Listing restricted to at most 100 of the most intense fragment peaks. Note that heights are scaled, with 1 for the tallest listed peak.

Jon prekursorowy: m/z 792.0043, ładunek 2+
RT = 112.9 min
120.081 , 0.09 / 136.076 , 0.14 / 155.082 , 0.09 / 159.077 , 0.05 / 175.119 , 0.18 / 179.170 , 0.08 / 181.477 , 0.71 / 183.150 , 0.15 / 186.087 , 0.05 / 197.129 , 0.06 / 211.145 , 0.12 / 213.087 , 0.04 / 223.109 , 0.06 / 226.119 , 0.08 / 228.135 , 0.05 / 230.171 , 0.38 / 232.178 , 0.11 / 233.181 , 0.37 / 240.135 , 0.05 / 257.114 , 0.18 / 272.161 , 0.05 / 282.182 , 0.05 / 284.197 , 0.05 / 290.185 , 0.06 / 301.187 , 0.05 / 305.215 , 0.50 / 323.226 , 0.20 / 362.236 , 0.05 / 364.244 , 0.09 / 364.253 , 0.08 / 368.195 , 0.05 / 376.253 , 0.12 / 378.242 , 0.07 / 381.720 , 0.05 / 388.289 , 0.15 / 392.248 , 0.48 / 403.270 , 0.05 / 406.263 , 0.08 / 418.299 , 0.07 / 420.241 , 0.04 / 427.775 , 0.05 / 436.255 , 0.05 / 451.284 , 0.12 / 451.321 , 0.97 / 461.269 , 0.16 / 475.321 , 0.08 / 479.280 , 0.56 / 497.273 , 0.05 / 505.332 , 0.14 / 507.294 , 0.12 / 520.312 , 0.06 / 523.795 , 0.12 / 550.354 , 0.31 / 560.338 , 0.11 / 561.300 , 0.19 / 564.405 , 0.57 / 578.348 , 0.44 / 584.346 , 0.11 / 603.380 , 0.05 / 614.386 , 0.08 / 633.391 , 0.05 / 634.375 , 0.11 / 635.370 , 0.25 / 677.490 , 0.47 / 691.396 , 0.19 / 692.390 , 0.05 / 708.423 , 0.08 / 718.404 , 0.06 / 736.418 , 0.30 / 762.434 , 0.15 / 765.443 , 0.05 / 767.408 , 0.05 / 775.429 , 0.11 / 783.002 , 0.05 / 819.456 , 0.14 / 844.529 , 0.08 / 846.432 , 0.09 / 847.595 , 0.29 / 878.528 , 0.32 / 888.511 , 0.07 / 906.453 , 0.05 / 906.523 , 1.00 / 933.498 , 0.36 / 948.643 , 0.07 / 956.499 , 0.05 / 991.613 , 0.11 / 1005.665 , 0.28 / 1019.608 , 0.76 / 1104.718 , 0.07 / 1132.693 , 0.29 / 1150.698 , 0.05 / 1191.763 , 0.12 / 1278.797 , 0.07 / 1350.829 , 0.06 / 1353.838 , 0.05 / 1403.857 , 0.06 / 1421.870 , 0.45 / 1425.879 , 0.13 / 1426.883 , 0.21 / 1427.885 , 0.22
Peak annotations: [(451.32, "y1 +K(tmtpro)"), (564.41, "y2 +L"), (677.49, "y3 +L"), (847.60, "y5 +GL"), (948.64, "y6 +T"), (1005.67, "y7 +G"), (1191.76, "y9 +SV"), (392.25, "b1 +(tmtpro)-S"), (479.28, "b2 +S"), (578.35, "b3 +V"), (635.37, "b4 +G"), (736.42, "b5 +T"), (906.52, "b7 +GL"), (1019.61, "b8 +L"), (1132.69, "b9 +L"), (461.27, "b2-H2O"), (560.34, "b3-H2O"), (718.40, "b5-H2O"), (775.43, "b6-H2O"), (888.51, "b7-H2O"), (364.25, "a1"), (451.28, "a2"), (550.35, "a3"), (708.42, "a5"), (878.53, "a7"), (991.61, "a8"), (783.00, "parent-H2O 2+"), (159.08, "int GT"), (272.16, "int TGL"), (284.20, "int GLL"), (305.22, "tag ion")]
Proposed peptide: (tmtpro)-SSVGTGLLLK(tmtpro)
Posterior probability: 99%
Modified residues: a TMTpro tag on the N-terminus and a TMTpro tag on K10 | Calculated monoisotopic mass: 1581.9951 Da | Share of listed intensity explained: 53% | Backbone bonds with an ion: 8 of 9 | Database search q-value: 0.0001 | Protein: Transferrin receptor protein 1 (Tfrc, Q62351) | Position in protein: 422-431 | Organism: Mus musculus | Neutral mass: 1581.994 Da | Order not fixed by the main ion series: G6-L7

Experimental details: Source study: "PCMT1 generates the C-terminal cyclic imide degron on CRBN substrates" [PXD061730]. Species in the dataset: Homo sapiens and Mus musculus. The digesting enzyme was trypsin. Run on Orbitrap Eclipse, fragmented with HCD.